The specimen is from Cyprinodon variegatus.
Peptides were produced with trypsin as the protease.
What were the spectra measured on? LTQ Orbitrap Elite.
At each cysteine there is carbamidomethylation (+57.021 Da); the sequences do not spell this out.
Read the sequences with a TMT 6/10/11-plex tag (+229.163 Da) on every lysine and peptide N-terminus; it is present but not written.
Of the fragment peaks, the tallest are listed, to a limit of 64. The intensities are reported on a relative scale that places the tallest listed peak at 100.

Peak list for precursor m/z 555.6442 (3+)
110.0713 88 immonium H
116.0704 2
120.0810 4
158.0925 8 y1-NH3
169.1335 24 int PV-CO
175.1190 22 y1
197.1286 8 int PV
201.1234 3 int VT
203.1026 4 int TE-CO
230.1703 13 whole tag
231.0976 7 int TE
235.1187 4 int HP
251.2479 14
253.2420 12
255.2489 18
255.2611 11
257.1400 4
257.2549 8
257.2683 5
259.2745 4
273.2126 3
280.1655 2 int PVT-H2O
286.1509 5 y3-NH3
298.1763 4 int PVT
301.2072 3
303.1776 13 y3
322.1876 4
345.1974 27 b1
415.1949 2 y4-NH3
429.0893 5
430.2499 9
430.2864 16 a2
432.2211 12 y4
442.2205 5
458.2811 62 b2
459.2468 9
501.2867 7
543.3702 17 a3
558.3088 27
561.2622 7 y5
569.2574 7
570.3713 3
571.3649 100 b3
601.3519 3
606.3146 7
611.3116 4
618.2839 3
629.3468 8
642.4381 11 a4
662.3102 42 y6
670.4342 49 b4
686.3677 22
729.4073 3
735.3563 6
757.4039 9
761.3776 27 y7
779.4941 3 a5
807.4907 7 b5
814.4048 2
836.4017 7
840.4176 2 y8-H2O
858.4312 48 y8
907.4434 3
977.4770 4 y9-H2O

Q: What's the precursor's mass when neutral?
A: Take the m/z, subtract 1.00728, multiply what remains by 3, and you get 1663.911 Da.

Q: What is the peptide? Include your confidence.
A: DLLVHPVTEEGAR
How sure: 0.99
Other contenders: none found

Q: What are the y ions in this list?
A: y1, y3, y4, y5, y6, y7 and y8.

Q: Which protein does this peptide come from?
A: Neutral alpha-glucosidase AB (A0A3Q2CWG7), residues 759 to 771; it is shared, with other genes numbering 2.